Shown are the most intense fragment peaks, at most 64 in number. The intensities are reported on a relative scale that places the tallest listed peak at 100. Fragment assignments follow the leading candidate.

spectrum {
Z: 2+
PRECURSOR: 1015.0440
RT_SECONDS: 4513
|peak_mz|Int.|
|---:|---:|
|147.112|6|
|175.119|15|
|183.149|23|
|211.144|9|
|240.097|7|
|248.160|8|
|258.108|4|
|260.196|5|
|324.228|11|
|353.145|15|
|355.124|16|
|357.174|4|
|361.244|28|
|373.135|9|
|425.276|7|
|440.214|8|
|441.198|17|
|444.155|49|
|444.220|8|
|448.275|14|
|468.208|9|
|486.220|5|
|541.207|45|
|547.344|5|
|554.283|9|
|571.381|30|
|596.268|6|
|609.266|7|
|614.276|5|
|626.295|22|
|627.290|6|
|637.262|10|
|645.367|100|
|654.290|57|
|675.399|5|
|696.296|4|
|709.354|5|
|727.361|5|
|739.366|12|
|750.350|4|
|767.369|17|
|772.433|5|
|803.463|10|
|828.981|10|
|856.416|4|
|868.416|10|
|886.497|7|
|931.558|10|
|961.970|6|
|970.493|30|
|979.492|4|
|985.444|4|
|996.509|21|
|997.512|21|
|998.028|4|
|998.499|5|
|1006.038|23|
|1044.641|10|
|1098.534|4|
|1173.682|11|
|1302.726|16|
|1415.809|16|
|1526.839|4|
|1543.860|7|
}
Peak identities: y1 +K at 147.112, y2 +L at 260.196, y3 +T at 361.244, y4 +S at 448.275, y5 +V at 547.344, y6 +Q at 675.399, y7 +Q at 803.463, y8 +K at 931.558, y9 +L at 1044.641, y10 +E at 1173.682, y11 +E at 1302.726, y12 +L at 1415.809, y13 +Q at 1543.860, y13^2 at 772.433, y14^2 +L at 828.981, y15^2 +D at 886.497, b2 +EQ at 258.108, b3 +D at 373.135, b4 +L at 486.220, b5 +Q at 614.276, b6 +L at 727.361, b8 +EE at 985.444, b9 +L at 1098.534, y13-NH3 at 1526.839, b2-H2O at 240.097, b3-H2O at 355.124, b4-H2O at 468.208, b5-H2O at 596.268, b6-H2O at 709.354, precursor-H2O^2 at 1006.038, int(QDL) at 357.174
Possible sequences:
* EQDLQLEELKQQVSTLK, confident, 99%
Modified residues: none
Calculated monoisotopic mass: 2028.0739 Da
Precursor mass error: -0.2 ppm
Intensity explained: 31%
Bond coverage: 15 of 16
Taxon: Mus musculus
Neutral mass: 2028.073 Da
Order not fixed by the main ion series: E1-Q2

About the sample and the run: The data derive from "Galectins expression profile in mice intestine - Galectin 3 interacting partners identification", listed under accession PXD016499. The sample is from Mus musculus. Experimental condition: strain: C57BL/6; material: jejunum enterocytes. Digest: trypsin. Tandem mass spectra were obtained by HCD.